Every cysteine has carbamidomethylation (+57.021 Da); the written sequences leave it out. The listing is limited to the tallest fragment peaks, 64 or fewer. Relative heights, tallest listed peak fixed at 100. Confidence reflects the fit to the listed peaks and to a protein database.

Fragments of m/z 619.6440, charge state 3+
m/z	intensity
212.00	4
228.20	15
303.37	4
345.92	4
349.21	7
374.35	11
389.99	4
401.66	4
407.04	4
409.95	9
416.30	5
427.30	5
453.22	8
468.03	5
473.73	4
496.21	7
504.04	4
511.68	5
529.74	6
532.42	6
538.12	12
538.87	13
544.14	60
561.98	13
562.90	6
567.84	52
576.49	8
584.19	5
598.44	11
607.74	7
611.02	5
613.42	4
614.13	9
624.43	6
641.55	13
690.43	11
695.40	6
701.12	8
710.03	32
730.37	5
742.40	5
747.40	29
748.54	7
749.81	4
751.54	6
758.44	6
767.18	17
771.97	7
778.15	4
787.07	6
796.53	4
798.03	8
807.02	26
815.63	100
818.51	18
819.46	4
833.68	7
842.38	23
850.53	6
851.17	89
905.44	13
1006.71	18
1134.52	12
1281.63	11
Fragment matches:
- y2, 303.37
- y3, 416.30
- y5, 690.43
- y5²⁺, 345.92
- y6, 747.40
- y6²⁺, 374.35
- y7, 818.51
- y7²⁺, 409.95
- y8, 905.44
- y8²⁺, 453.22
- y9, 1006.71
- y9²⁺, 504.04
- y10, 1134.52
- y12²⁺, 710.03
- y13²⁺, 767.18
- y14²⁺, 815.63
- y14³⁺, 544.14
- y15²⁺, 851.17
- b3, 228.20
- b15²⁺, 778.15
- y6-NH3, 730.37
- y15-H2O³⁺ or y15-NH3³⁺, 561.98
- y10²⁺ or y15³⁺, 567.84
- y4 or b6, 576.49
- y11²⁺ or b13²⁺, 641.55
- y15-H2O²⁺ or y15-NH3²⁺, 842.38
- y11 or b13, 1281.63
- precursor-H2O³⁺, 614.13
- y6 13C, 748.54
- y7 13C, 819.46
Best hit: GVAPNHFQTSAGNCLRK
Confidence: secure, 99%
Modifications: only the fixed ones | Elemental formula: C78H125N27O24S | Error: -0.5 ppm | Cleavages seen: 12 of 16 | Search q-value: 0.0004 | Taxon: Caenorhabditis elegans | Precursor neutral mass: 1855.910 Da | Residues whose order the peaks leave open: G1-V2, H6-F7, N13-C14, R16-K17

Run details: The sample originates from Caenorhabditis elegans. Recorded for this sample: strain: N2; genotype: wild type; material: whole worms; time: young adult; extract: amyloid enrichment (water-recovered, NaCl-precipitated insoluble fraction). Proteins were digested with trypsin. Run on Orbitrap Fusion Lumos, fragmented with HCD. Fragment m/z values are accurate only to about 0.5.